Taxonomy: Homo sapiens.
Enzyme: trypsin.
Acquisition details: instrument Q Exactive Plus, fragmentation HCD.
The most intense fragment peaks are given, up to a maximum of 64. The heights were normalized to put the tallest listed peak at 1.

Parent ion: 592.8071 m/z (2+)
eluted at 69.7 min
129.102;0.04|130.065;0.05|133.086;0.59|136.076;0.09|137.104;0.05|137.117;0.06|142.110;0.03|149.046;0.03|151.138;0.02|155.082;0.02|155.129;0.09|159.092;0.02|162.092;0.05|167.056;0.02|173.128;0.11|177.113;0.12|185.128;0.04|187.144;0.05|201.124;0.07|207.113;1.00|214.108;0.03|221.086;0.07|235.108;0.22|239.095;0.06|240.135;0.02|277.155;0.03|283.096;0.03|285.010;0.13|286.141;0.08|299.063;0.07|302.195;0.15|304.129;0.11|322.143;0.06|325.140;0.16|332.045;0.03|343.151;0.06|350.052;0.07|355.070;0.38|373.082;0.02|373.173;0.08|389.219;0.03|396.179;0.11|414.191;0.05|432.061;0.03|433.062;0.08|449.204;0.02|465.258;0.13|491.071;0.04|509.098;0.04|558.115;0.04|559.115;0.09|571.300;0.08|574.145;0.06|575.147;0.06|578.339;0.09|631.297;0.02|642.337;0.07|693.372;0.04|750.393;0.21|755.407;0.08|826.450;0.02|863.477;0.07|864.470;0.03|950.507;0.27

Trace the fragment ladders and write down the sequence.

The precursor ion at m/z 592.8071 carries charge 2+, so its neutral mass is 1183.600 Da.

We read the y series from the C-terminus, starting from water plus a proton (19.018):
y1 155.129: +136.111 = K(+8.01)
y2 302.195: +147.066 = F
y3 465.258: +163.063 = Y
y4 578.339: +113.081 = L/I
y5 693.372: +115.033 = D
y6 750.393: +57.021 = G
y7 863.477: +113.084 = L/I
y8 950.507: +87.030 = S
From the last y ion to the whole peptide (MH+): 234.10 = a gap consistent with A + Y, or F + S, or H + P

The b series is read from the N-terminus and starts from a proton (1.007):
b2 235.108: +234.101 = a gap consistent with A + Y, or F + S, or H + P
b3 322.143: +87.035 = S

What the steps support is <gap 234.101>SLGDLYFK[Label:13C(6)15N(2)]; they leave the rest open. L stands for leucine or isoleucine, which have the same mass.

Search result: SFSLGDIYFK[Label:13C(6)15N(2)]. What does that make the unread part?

234.101 Da is SF, whose residues add up to 234.100.
The peptide's calculated mass is 1183.600 Da.

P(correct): 0.99
Assigned peaks: y1 (155.129), y2 (302.195), y3 (465.258), y4 (578.339), y5 (693.372), y6 (750.393), y7 (863.477), y8 (950.507), b2 (235.108), b3 (322.143), y1-H2O (137.117), b3-H2O (304.129), a2 (207.113), internal SL-CO (173.128), internal SL (201.124), internal IY (277.155), internal LGD (286.141), internal SLGD (373.173), internal GDIY (449.204), Imm-Y (136.076)